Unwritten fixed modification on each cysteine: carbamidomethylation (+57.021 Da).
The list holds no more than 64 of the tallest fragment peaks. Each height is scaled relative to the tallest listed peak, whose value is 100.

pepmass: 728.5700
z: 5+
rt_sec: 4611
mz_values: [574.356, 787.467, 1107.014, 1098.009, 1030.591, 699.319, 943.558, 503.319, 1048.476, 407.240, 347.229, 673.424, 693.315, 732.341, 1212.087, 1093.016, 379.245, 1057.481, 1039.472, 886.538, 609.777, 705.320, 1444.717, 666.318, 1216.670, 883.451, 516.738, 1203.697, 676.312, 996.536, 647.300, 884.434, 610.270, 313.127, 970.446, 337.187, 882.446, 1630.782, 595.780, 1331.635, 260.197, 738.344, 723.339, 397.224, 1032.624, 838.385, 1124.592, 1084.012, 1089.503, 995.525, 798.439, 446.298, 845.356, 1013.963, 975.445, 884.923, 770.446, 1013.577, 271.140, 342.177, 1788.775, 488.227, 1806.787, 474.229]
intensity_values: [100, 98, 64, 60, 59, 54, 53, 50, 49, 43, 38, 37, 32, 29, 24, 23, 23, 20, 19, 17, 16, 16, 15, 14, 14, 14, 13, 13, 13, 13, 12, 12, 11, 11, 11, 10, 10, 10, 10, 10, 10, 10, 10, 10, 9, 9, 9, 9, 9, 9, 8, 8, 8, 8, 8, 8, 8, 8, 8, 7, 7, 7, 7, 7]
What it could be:
1) LGVHPSSCHGWIIGEHGDSSVPLWSGVNVAGVSLK - near certain
Mods: only the fixed ones | Chemical formula: C162H248N46O48S | Monoisotopic mass: 3637.8100 Da | Matched intensity: 73% | Backbone bonds with an ion: 23 of 34 | Observed mass: 3637.814 Da
Marked peaks: {"260.20": "y2", "347.23": "y3", "446.30": "y4", "503.32": "y5", "574.36": "y6", "673.42": "y7", "787.47": "y8", "886.54": "y9", "943.56": "y10", "1030.59": "y11", "1216.67": "y12", "407.24": "b4", "838.39": "b8", "975.45": "b9", "488.23": "b9²⁺", "516.74": "b10²⁺", "609.78": "b11²⁺", "1331.64": "b12", "666.32": "b12²⁺", "1444.72": "b13", "1630.78": "b15", "970.45": "b18²⁺", "647.30": "b18³⁺", "1013.96": "b19²⁺", "676.31": "b19³⁺", "1057.48": "b20²⁺", "705.32": "b20³⁺", "1107.01": "b21²⁺", "738.34": "b21³⁺", "1212.09": "b23²⁺", "770.45": "y8-NH3", "798.44": "y16-NH3²⁺", "1048.48": "b20-H2O²⁺", "1098.01": "b21-H2O²⁺", "379.25": "a4", "271.14": "int. GVN", "342.18": "int. NVAG", "397.22": "int. PLW"}

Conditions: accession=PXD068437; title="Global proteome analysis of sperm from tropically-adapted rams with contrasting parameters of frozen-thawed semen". The sample originates from Ovis aries. Sample conditions: strain: hair sheep. Digestion was done with trypsin. The measurements were made on Q Exactive Plus.